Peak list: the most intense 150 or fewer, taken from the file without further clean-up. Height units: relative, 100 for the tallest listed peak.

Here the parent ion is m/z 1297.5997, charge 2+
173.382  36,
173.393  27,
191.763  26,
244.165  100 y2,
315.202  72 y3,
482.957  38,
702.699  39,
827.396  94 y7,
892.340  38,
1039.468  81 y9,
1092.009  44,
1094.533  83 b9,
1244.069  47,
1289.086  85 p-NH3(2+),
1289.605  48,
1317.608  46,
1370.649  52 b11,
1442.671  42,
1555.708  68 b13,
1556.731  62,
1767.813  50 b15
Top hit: (pyro)-QWDRGQQVIFEANPDYYGEAPK
ID confidence: 0.90
Elemental formula: C118H164N30O37; Monoisotopic mass: 2593.1874 Da; Share of listed intensity explained: 58%; Protein: ABC transporter, substrate-binding protein, family 5 (CLOSTASPAR_05210, C0D7G3); Protein positions: 215-236; Precursor neutral mass: 2593.185 Da

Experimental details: Conditions of this sample: material: cell lysate; treatment: vehicle (DMSO); time: 4 h. Protease: trypsin. The mass spectrometer was Orbitrap Fusion.